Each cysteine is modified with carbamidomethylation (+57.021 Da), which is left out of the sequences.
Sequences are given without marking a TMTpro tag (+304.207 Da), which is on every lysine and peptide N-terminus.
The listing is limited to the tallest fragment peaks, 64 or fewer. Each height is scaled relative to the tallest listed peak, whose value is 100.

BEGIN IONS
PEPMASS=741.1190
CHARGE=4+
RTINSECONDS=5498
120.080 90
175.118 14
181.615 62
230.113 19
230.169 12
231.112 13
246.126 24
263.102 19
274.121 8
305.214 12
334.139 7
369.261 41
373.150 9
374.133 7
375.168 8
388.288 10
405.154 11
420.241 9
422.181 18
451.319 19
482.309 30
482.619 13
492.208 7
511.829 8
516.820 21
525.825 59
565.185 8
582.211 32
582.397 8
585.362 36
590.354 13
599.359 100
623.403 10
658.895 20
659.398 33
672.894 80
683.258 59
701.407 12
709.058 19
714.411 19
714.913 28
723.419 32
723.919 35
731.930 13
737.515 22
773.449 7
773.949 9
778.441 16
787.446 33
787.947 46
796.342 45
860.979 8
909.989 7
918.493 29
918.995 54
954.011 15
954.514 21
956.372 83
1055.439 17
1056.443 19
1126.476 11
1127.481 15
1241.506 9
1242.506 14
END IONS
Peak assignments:
- 175.118: y1+
- 422.181: y3+
- 582.211: y4+
- 683.258: y5+
- 796.342: y6+
- 956.372: y7+
- 1055.439: y8+
- 1126.476: y9+
- 1241.506: y10+
- 737.515: b1+
- 369.261: b1++
- 482.309: b3++
- 525.825: b4++
- 599.359: b5++
- 672.894: b6++
- 723.419: b7++
- 787.446: b8++
- 860.979: b9++
- 918.493: b10++
- 954.011: b11++
- 405.154: y3-NH3+
- 565.185: y4-NH3+
- 516.820: b4-H2O++
- 590.354: b5-H2O++
- 714.411: b7-H2O++
- 778.441: b8-H2O++
- 230.113: TQ internal
- 246.126: CL-CO internal
- 263.102: FD internal
- 274.121: CL internal
- 334.139: FDA internal
- 375.168: CLT internal
- 492.208: TQFD internal
- 120.080: imm F
- 305.214: whole tag
- 714.913: b7-H2O++ isotope
- 723.919: b7++ isotope
- 787.947: b8++ isotope
- 918.995: b10++ isotope
- 954.514: b11++ isotope
- 1056.443: y8+ isotope
- 1127.481: y9+ isotope
- 1242.506: y10+ isotope
Possible sequences:
1) KPESFFTQFDAVCLTCCSR (prob. 99%)
Modified residues: only the fixed ones; Formula: C117[13C]14H203N29[15N]4O38S3; Monoisotopic mass: 2960.4480 Da; Share of listed intensity explained: 79%; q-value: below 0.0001; Species: Homo sapiens; Order not shown by the fragments: P2-E3, C17-S18

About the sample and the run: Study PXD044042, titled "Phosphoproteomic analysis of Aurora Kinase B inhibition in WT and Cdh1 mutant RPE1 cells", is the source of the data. Sample origin: Homo sapiens. Recorded for this sample: strain: RPE1; material: cells; tmt mix: wild type and Cdh1 mutant, barasertib and untreated. Enzyme used for proteolysis: trypsin. Mass spectrometer Orbitrap Eclipse, fragmentation HCD.